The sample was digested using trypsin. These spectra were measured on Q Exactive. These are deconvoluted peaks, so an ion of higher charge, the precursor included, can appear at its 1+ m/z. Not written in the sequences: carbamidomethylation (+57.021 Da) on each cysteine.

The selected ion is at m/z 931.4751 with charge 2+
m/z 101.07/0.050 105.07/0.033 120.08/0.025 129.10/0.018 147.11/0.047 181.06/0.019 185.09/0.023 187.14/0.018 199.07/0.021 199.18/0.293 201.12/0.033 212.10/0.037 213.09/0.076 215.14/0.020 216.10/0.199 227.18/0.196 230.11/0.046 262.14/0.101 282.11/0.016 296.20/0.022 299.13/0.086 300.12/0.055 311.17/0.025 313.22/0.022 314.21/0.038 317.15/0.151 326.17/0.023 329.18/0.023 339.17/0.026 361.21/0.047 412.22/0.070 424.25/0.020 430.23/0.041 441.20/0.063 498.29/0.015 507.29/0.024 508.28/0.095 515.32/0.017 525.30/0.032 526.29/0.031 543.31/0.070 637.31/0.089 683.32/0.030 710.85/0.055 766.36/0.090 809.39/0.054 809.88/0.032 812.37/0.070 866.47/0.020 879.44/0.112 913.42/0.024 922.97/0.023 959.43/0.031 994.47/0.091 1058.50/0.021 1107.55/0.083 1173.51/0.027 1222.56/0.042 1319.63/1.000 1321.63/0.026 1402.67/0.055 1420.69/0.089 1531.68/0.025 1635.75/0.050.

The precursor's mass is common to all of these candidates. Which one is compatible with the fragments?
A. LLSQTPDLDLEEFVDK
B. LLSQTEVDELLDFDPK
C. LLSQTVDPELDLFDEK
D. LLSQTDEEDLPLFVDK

A. Match counts for b and y ions: 17 for A, 8 for B, 10 for C and 11 for D.

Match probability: 0.99
Matched peaks:
mz,ion
101.07,imm Q
120.08,imm F
129.10,y1-H2O
147.11,y1
185.09,int(PD-CO)
199.18,a2
201.12,int(LS)
212.10,int(QT-H2O)
213.09,int(PD)
216.10,int(SQ)
227.18,b2
230.11,int(QT)
262.14,y2
296.20,b3-H2O
299.13,int(SQT-H2O)
311.17,int(LSQ-H2O)
314.21,b3
317.15,int(SQT)
326.17,int(PDL)
329.18,int(LSQ)
361.21,y3
424.25,b4-H2O
430.23,int(LSQT)
441.20,int(PDLD)
508.28,y4
515.32,a5
525.30,b5-H2O
526.29,b5-NH3
543.31,b5
637.31,y5
683.32,int(PDLDLE)
710.85,y12++
766.36,y6
809.39,y14-H2O++
809.88,y14-NH3++
879.44,y7
922.97,precursor-NH3++
994.47,y8
1107.55,y9
1222.56,y10
1319.63,y11
1402.67,y12-H2O
1420.69,y12
1635.75,y14